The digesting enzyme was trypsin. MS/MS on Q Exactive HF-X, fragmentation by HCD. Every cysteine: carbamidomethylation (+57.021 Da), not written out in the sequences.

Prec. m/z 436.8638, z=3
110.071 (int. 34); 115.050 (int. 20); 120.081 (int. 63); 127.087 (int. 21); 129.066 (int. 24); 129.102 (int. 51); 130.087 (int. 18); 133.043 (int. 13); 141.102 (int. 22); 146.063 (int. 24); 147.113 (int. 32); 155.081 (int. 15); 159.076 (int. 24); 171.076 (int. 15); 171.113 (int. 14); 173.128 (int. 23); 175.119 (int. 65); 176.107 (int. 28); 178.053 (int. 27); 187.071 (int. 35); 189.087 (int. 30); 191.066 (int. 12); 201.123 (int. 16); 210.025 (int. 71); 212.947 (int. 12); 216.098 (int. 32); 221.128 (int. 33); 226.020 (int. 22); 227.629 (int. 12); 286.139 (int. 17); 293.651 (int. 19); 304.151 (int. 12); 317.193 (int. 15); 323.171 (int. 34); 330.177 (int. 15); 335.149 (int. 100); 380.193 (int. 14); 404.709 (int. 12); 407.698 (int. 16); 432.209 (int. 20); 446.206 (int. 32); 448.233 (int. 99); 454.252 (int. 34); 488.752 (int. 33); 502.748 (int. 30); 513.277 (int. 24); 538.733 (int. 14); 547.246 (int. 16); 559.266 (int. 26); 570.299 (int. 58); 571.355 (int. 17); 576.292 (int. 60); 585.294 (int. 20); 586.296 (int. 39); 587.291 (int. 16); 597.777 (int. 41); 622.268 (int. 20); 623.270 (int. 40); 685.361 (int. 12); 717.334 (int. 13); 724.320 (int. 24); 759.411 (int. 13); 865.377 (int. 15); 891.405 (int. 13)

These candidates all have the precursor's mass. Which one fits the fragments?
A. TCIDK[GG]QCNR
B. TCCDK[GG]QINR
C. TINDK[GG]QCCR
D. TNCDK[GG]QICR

TNCDK[GG]QICR, listed as D.

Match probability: 99%
Interpreted peaks:
mz,ion
175.12,y1
335.15,y2
448.23,y3
576.29,y4
547.25,y7²⁺
216.10,b2
559.27,y4-NH3
538.73,y7-NH3²⁺
133.04,immonium C(cam)